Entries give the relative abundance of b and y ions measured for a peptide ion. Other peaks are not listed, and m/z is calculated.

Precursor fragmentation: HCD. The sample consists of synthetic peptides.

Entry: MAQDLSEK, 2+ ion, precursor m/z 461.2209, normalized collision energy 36
363.19|999 y3
790.39|631 y7
476.27|603 y4
591.30|523 y5
147.11|470 y1
203.08|310 b2
276.16|287 y2
719.36|271 y6
331.14|38 b3
446.17|19 b4
238.64|6 y4++

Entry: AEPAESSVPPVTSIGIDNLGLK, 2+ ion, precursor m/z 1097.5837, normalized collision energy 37
298.14|999 b3
1423.82|558 y14
829.48|280 y8
201.09|186 b2
544.35|168 y5
1130.64|138 y11
659.37|125 y6
712.41|123 y14++
317.22|95 y3
942.56|89 y9
498.22|87 b5
430.30|83 y4
1029.59|81 y10
369.18|80 b4
1326.76|79 y13
147.11|78 y1
585.25|52 b6
260.20|40 y2
772.46|40 y7

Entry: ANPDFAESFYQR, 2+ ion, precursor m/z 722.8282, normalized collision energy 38
900.42|999 y7
1047.49|960 y8
700.34|899 y5
829.38|793 y6
1162.52|595 y9
175.12|351 y1
1259.57|342 y10
186.09|286 b2
613.31|243 y4
466.24|189 y3
303.18|122 y2
398.17|49 b4
630.29|23 y10++
283.14|16 b3

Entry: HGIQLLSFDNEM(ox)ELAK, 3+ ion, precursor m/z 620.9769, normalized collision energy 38
436.23|999 b4
549.31|966 b5
308.17|303 b3
195.09|281 b2
662.40|197 b6
218.15|175 y2
147.11|130 y1
331.23|114 y3
965.42|105 y8
607.31|93 y5
460.28|93 y4
749.43|75 b7
850.40|71 y7
218.62|64 b4++
736.35|58 y6
375.22|47 b7++
1199.52|38 y10
1112.49|30 y9
1011.53|28 b9
896.50|11 b8
627.81|10 b11++
275.16|10 b5++
1125.57|7 b10

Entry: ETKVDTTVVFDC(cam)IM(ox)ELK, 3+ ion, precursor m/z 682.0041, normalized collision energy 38
147.11|999 y1
536.27|550 y4
924.42|538 y7
260.20|521 y2
775.38|431 b7
1071.48|416 y8
809.39|360 y6
649.36|350 y5
458.26|301 b4
389.24|259 y3
874.45|224 b8
573.29|213 b5
674.34|143 b6
180.10|139 b3++
359.19|125 b3
231.10|103 b2
1170.55|88 y9

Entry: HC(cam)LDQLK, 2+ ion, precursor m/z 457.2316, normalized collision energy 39
147.11|999 y1
298.10|991 b2
526.21|790 b4
654.27|477 b5
776.40|338 y6
260.20|293 y2
411.18|215 b3
503.28|192 y4

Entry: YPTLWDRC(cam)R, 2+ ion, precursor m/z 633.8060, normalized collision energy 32
552.27|999 y8++
776.36|879 b6
491.25|795 y3
175.12|764 y1
335.15|339 y2
503.75|280 y7++
362.17|236 b3
261.12|229 b2
606.28|175 y4
792.36|135 y5
453.22|122 y6++

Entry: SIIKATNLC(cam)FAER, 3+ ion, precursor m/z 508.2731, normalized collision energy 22
661.85|999 y11++
522.27|846 y4
682.30|590 y5
728.43|467 b7
201.12|245 b2
841.51|239 b8
375.20|231 y3
341.65|142 y5++
421.26|127 b8++
398.19|114 y6++
605.31|110 y10++
261.64|105 y4++
304.16|45 y2
1001.54|44 b9
795.38|41 y6
175.12|39 y1
1081.51|39 y9
614.39|38 b6
364.72|37 b7++
314.21|20 b3
501.28|17 b9++

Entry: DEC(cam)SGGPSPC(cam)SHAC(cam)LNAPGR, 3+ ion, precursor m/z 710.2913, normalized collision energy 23
862.88|999 y17++
762.35|965 y14++
819.37|914 y16++
790.86|617 y15++
670.30|468 y12++
405.11|354 b3
942.90|276 y18++
606.18|199 b6
245.08|153 b2
492.14|103 b4
790.27|89 b8
549.16|83 b5
713.82|58 y13++
514.27|44 y5
329.19|40 y3
627.36|29 y6
541.76|25 y10++
787.39|22 y7
751.76|20 b14++
858.43|19 y8
400.23|18 y4
900.84|16 b17++
621.78|16 y11++
671.74|10 b13++
808.30|8 b15++
636.22|6 b12++
498.25|6 y9++

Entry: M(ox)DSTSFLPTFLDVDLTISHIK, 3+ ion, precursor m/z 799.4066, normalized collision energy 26
799.94|999 y14++
263.07|426 b2
926.53|407 y8
1140.63|400 y10
1598.88|259 y14
856.49|258 y15++
1025.60|217 y9
698.42|210 y6
1253.71|198 y11
798.33|192 b7
811.50|164 y7
484.29|146 y4
350.10|120 b3
597.37|92 y5
930.02|90 y16++
1067.58|87 y19++
1024.06|85 y18++
1400.78|83 y12
973.54|78 y17++
685.25|76 b6
397.26|71 y3
627.36|65 y11++
260.20|61 y2
147.11|52 y1
1143.50|45 b10
451.15|40 b4
700.89|38 y12++
513.30|22 y9++
1501.83|20 y13
1371.61|19 b12
751.42|18 y13++
570.82|18 y10++
996.43|17 b9
463.77|15 y8++
406.26|14 y7++

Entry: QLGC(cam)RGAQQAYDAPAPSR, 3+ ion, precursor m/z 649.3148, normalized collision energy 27
527.29|999 y5
852.90|840 y16++
713.36|681 y7
598.33|564 y6
876.42|524 y8
264.15|263 y5++
947.46|259 y9
535.76|255 b10++
500.24|181 b9++
674.81|149 b12++
436.21|139 b8++
359.20|125 y3
871.42|124 b8
909.44|115 y17++
1070.52|104 b10
617.29|76 b11++
430.24|71 y4
1075.52|70 y10
743.36|68 b7
242.15|68 b2
710.33|68 b13++
372.18|57 b7++
1419.64|53 b13
299.67|53 y6++
999.48|47 b9
744.37|42 y14++
824.39|32 y15++
438.71|30 y8++
1348.61|29 b12
175.12|26 y1
886.41|12 b17++
299.17|11 b3
538.26|11 y10++
602.29|9 y11++

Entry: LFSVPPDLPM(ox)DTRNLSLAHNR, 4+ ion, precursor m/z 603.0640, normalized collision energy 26
655.00|999 y17+++
591.33|95 y10++
261.16|65 b2
622.65|50 y16+++
933.47|45 y16++
348.19|38 b3
770.89|34 y13++
981.99|32 y17++
514.26|19 y13+++
827.43|13 y14++
688.02|11 y18+++
884.94|11 y15++
447.26|7 b4
551.95|6 y14+++
175.12|5 y1
349.19|5 y6++
697.37|5 y6
426.22|4 y3
722.36|4 y12++
394.55|3 y10+++
756.39|3 b7
497.26|3 y4
590.30|3 y15+++
289.16|2 y2

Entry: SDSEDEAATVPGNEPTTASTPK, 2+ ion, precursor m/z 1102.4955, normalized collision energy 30
1199.59|999 y12
1102.54|143 y11
802.43|125 y8
1399.71|100 y14
1298.66|92 y13
734.25|88 b7
805.28|61 b8
663.21|50 b6
1470.74|43 y15
534.17|42 b5
244.17|38 y2
906.33|32 b9
604.33|28 y6
931.47|27 y9
1541.78|25 y16
432.25|23 y4
1045.52|18 y10
503.28|16 y5
419.14|16 b4
1005.40|15 b10
203.07|12 b2
290.10|11 b3
600.30|10 y12++
147.11|9 y1